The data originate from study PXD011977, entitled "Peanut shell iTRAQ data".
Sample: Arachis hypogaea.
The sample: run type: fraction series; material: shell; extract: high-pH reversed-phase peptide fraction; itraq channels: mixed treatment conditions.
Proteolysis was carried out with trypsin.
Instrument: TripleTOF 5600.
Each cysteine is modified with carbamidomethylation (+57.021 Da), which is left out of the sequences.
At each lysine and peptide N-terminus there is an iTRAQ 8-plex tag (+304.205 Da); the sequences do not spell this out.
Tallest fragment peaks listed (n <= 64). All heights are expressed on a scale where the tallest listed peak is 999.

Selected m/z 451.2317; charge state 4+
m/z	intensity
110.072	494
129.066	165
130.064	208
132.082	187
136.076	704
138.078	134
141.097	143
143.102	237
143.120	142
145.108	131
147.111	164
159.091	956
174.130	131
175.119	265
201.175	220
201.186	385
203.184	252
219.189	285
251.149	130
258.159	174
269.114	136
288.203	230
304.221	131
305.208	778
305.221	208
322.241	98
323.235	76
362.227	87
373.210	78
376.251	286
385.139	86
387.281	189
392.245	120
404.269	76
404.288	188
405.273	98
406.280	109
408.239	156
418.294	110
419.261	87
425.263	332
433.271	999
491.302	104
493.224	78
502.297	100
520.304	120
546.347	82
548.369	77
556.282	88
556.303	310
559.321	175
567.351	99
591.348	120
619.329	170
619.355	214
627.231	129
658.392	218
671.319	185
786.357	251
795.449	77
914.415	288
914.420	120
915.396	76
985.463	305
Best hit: QWVVAGADDMHIR
Assignment confidence: 0.99
Runners-up: -
Share of listed intensity explained: 34% | Bond coverage: 8 of 12 | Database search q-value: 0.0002 | Residues the ladder does not order: V3-A5, G6-A7
Ion assignments: 175.119 is y1 +R; 288.203 is y2 +I; 425.263 is y3 +H; 556.303 is y4 +M; 786.357 is y6 +DD; 914.415 is y8 +GA; 433.271 is b1 +Q; 619.355 is b2 +W; 408.239 is y3-NH3; 405.273 is a1; 110.072 is Imm-H; 159.091 is Imm-W